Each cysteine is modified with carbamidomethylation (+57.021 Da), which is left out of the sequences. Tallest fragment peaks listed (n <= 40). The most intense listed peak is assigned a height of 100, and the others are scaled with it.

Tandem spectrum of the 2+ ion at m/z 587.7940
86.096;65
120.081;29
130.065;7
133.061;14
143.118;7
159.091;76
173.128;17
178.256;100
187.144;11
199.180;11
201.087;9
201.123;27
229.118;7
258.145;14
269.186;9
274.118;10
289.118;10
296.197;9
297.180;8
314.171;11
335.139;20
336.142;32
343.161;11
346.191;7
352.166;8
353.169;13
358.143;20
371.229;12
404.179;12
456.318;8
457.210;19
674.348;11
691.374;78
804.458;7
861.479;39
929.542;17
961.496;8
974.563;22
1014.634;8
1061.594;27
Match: EAIVPMEVWT, probability 0.60; else something unlisted, probability 0.40
Observed mass: 1173.573 Da
Fragment assignments: 86.096 -> imm. L/I, 159.091 -> imm. W, 201.087 -> b2, 314.171 -> b3

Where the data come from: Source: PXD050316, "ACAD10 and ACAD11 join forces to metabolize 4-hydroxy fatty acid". Sample from Homo sapiens. Conditions of this sample: material: cell lysate affinity pull-down; extract: anti-HA pull-down. The digest was prepared with trypsin. Instrument = Orbitrap Fusion Lumos; fragmentation = HCD.